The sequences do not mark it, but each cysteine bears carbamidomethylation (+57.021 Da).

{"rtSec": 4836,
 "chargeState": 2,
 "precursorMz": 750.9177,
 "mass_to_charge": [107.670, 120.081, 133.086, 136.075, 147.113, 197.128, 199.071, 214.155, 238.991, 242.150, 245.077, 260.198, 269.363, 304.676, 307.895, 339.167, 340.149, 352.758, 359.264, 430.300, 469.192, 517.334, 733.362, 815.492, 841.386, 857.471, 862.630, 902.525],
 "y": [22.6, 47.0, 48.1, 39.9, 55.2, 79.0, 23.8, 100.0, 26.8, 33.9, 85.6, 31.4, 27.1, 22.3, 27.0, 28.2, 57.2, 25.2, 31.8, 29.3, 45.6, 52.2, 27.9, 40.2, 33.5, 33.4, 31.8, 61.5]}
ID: QLDELSGGAISAVLK
Reliability: firm, 99%
Modifications: none; Theoretical neutral mass: 1499.8195 Da; Error: +0.9 ppm; Backbone bonds with an ion: 8 of 14
Marked peaks: 147.11: y1 | 214.16: a2 | 242.15: b2 | 245.08: int(DE) | 260.20: y2 | 339.17: b3-H2O | 340.15: b3-NH3 | 359.26: y3 | 430.30: y4 | 469.19: b4-NH3 | 517.33: y5 | 815.49: y9 | 902.53: y10

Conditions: Digestion enzyme: trypsin. Acquisition: HCD on Q Exactive.